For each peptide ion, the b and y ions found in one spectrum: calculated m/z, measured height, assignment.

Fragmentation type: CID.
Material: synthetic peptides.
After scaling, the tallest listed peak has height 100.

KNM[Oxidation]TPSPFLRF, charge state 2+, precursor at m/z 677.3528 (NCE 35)
1225.603   30.0 y10+
1111.560   15.0 y9+
1032.518   4.0 b9+
964.525   30.0 y8+
919.434   2.0 b8+
863.477   100.0 y7+
766.425   5.0 y6+
679.393   2.0 y5+
613.305   8.0 y10++
594.813   32.0 b10++
588.281   1.0 b5+
582.340   2.0 y4+
556.284   1.0 y9++
491.228   4.0 b4+
482.766   2.0 y8++
460.221   1.0 b8++
435.271   4.0 y3+
432.242   2.0 y7++
390.181   2.0 b3+
383.716   1.0 y6++
322.187   6.0 y2+
243.145   2.0 b2+

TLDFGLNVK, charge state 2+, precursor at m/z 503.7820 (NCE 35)
860.451   2.0 b8+
792.425   100.0 y7+
761.383   1.0 b7+
677.398   17.0 y6+
647.340   2.0 b6+
534.256   1.0 b5+
530.330   14.0 y5+
477.234   5.0 b4+
473.308   2.0 y4+
453.258   1.0 y8++
360.224   4.0 y3+
330.166   12.0 b3+
215.139   23.0 b2+

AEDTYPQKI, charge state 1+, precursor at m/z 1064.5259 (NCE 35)
933.431   5.0 b8+
864.446   21.0 y7+
805.336   5.0 b7+
749.419   34.0 y6+
648.372   12.0 y5+
580.225   5.0 b5+
485.308   100.0 y4+

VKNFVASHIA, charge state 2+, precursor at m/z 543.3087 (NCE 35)
883.478   14.0 b8+
858.447   48.0 y8+
746.420   6.0 b7+
744.404   14.0 y7+
659.388   7.0 b6+
597.336   10.0 y6+
588.350   10.0 b5+
498.267   100.0 y5+
493.775   19.0 y9++
489.282   18.0 b4+
442.243   26.0 b8++
429.727   3.0 y8++
427.230   12.0 y4+
342.214   7.0 b3+
340.198   3.0 y3+
228.171   10.0 b2+
203.139   4.0 y2+

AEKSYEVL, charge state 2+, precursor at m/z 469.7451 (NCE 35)
807.388   100.0 b7+
738.403   23.0 y6+
708.320   40.0 b6+
610.308   3.0 y5+
579.277   6.0 b5+
523.276   2.0 y4+
434.227   1.0 y7++
416.214   2.0 b4+
404.198   45.0 b7++
360.213   4.0 y3+
354.664   3.0 b6++
329.182   5.0 b3+
231.170   15.0 y2+
201.087   9.0 b2+

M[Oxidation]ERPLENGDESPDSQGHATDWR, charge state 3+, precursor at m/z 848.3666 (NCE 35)
1758.724   1.0 b16+
1486.611   3.0 b13+
1274.532   6.0 b11+
1269.561   4.0 y11+
1187.500   4.0 b10+
1184.990   2.0 b21++
1172.508   2.0 y10+
1134.007   1.0 y20++
1091.951   100.0 b20++
1058.457   8.0 b9+
1057.481   1.0 y9+
1055.957   2.0 y19++
1007.430   2.0 y18++
983.913   4.0 b18++
970.449   2.0 y8+
950.888   1.0 y17++
948.395   7.0 b17++
943.430   1.0 b8+
886.409   3.0 b7+
842.390   3.0 y7+
829.346   4.0 y15++
787.325   3.0 b14++
785.369   5.0 y6+
772.366   5.0 b6+
743.321   7.0 y13++
686.296   2.0 b12++
678.800   6.0 y12++
648.310   7.0 y5+
643.323   4.0 b5+
637.770   2.0 b11++
635.284   7.0 y11++
594.253   3.0 b10++
577.273   4.0 y4+
530.239   1.0 b4+
529.244   4.0 y9++
443.708   1.0 b7++
433.186   1.0 b3+
361.198   34.0 y2+

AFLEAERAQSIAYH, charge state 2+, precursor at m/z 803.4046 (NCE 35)
1450.733   100.0 b13+
1287.669   64.2 b12+
1274.612   4.5 y11+
1216.632   53.7 b11+
1145.570   7.5 y10+
1103.548   13.4 b10+
1074.533   16.4 y9+
1016.516   38.8 b9+
945.490   17.9 y8+
888.457   11.9 b8+
817.420   10.4 b7+
789.389   11.9 y7+
767.886   7.5 y13++
725.870   22.4 b13++
718.352   13.4 y6+
694.352   16.4 y12++
661.319   9.0 b6+
644.338   13.4 b12++
637.810   9.0 y11++
608.820   14.9 b11++
590.293   17.9 y5+
573.289   10.4 y10++
552.278   6.0 b10++
532.277   1.5 b5+
503.261   6.0 y4+
473.249   7.5 y8++
461.239   3.0 b4+
444.732   1.5 b8++
390.177   28.4 y3+
319.140   20.9 y2+

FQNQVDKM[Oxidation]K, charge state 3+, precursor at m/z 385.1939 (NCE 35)
860.426   1.2 b7+
636.339   3.8 y5+
537.270   7.5 y4+
518.236   6.2 b4+
504.234   16.2 b8++
503.753   45.0 y8++
439.724   100.0 y7++
430.717   2.5 b7++
422.243   8.8 y3+
390.177   1.2 b3+
318.673   2.5 y5++
294.148   2.5 y2+
276.134   17.5 b2+
269.139   2.5 y4++
211.625   5.0 y3++
147.113   6.2 y1+

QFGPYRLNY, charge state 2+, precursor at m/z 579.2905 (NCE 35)
976.500   25.0 b8+
882.447   9.0 y7+
862.457   53.0 b7+
825.425   2.0 y6+
749.373   25.0 b6+
565.309   4.0 y4+
515.261   2.0 y8++
488.754   100.0 b8++
441.727   4.0 y7++
431.732   33.0 b7++
413.216   2.0 y6++
409.208   13.0 y3+
375.190   1.0 b6++
333.156   1.0 b3+
296.124   24.0 y2+
276.134   4.0 b2+
182.081   12.0 y1+

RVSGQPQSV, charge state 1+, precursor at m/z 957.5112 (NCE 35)
840.432   92.0 b8+
801.410   14.0 y8+
753.400   50.0 b7+
702.342   7.0 y7+
625.342   24.0 b6+
615.310   2.0 y6+
528.289   100.0 b5+
430.230   56.0 y4+
400.230   46.0 b4+
343.209   11.0 b3+
333.177   4.0 y3+